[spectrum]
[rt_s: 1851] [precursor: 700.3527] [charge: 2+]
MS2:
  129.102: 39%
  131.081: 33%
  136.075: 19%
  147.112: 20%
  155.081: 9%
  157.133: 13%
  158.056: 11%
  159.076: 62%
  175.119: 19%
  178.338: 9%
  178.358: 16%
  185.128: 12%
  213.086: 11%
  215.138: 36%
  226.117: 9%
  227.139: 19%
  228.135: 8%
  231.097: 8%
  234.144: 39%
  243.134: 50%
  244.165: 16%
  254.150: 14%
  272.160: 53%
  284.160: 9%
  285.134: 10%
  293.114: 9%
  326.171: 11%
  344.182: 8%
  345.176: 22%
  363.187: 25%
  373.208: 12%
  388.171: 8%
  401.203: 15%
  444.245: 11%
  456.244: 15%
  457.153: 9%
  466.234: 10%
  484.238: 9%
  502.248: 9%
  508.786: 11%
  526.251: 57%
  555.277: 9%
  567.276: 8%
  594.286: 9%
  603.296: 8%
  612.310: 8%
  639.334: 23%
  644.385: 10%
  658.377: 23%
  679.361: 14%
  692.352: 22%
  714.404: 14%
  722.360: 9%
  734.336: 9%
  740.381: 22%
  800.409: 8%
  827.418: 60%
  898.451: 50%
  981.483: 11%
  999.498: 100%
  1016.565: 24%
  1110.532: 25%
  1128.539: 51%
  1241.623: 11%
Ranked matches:
1. SALETASTLYESK - 0.99
Mods: none
Chemical formula: C60H98N14O24
Bonds covered: 11 of 12
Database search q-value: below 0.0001
Neutral mass: 1398.691 Da
Ion assignments:
| m/z | ion |
|---|---|
| 129.102 | y1-H2O |
| 131.081 | a2 |
| 136.075 | immonium Y |
| 147.112 | y1 |
| 157.133 | AL-CO internal |
| 159.076 | b2 |
| 185.128 | AL internal |
| 213.086 | ET-H2O internal |
| 215.138 | TL internal |
| 231.097 | ET internal |
| 234.144 | y2 |
| 243.134 | LE internal |
| 244.165 | a3 |
| 254.150 | b3-H2O |
| 272.160 | b3 |
| 293.114 | YE internal |
| 326.171 | LET-H2O internal |
| 344.182 | LET internal |
| 345.176 | y3-H2O |
| 363.187 | y3 |
| 373.208 | a4 |
| 401.203 | b4 |
| 484.238 | b5-H2O |
| 502.248 | b5 |
| 526.251 | y4 |
| 555.277 | b6-H2O |
| 612.310 | y11-H2O²⁺ |
| 639.334 | y5 |
| 740.381 | y6 |
| 827.418 | y7 |
| 898.451 | y8 |
| 981.483 | y9-H2O |
| 999.498 | y9 |
| 1110.532 | y10-H2O |
| 1128.539 | y10 |
| 1241.623 | y11 |

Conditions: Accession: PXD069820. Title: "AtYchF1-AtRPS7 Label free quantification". Organism(s): Arabidopsis thaliana. Label-free proteomics of Arabidopsis seedlings overexpressing AtYchF1 or AtRPS7 in their respective knockdown mutant backgrounds. Lines expressing interaction-deficient mutant forms are included to assess the functional significance of the YchF1–RPS7 interaction, with Columbia wild type as a control. Sample details: material: whole seedlings; time: 11 days old. The enzyme used for digestion was trypsin. Instrument = Orbitrap Fusion Lumos; fragmentation = HCD.